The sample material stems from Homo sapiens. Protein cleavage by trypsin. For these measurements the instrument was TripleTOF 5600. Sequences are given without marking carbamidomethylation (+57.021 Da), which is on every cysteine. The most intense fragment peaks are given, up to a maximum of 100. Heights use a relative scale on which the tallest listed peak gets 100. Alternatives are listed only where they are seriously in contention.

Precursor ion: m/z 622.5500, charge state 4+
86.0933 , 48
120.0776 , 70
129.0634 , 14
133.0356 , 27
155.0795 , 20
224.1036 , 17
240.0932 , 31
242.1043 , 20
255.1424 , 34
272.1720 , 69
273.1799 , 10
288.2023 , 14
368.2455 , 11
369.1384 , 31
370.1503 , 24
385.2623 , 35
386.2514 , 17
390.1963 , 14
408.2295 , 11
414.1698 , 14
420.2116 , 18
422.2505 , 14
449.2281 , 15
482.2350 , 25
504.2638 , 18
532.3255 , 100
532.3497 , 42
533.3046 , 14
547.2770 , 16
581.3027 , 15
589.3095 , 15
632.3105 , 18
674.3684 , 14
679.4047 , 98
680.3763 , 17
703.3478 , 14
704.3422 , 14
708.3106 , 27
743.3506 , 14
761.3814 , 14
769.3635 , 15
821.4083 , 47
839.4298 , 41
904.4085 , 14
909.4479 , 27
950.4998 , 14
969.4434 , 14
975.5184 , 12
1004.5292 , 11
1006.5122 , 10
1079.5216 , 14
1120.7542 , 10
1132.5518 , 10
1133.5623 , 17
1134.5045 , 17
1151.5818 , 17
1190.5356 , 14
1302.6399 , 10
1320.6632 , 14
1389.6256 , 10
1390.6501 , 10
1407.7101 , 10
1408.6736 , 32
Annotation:
240.0932: b2-H2O
255.1424: y2-NH3
272.1720: y2
369.1384: b3-H2O
385.2623: y3
408.2295: LFF internal
420.2116: y6++
482.2350: b4-H2O
532.3255: y4
632.3105: y11-NH3++
679.4047: y5
704.3422: b11++
839.4298: y6
909.4479: y7-NH3
969.4434: b16-H2O++
1190.5356: b9-NH3
1302.6399: b10-H2O
1389.6256: b11-H2O
1390.6501: b11-NH3
Sequence: EQELFFFHELSPGSCFFLPR (probable, 90%)
Elemental formula: C118H163N27O31S; Precursor error: -0.8 ppm; Explained intensity: 42%; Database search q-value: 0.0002; Taxon: Homo sapiens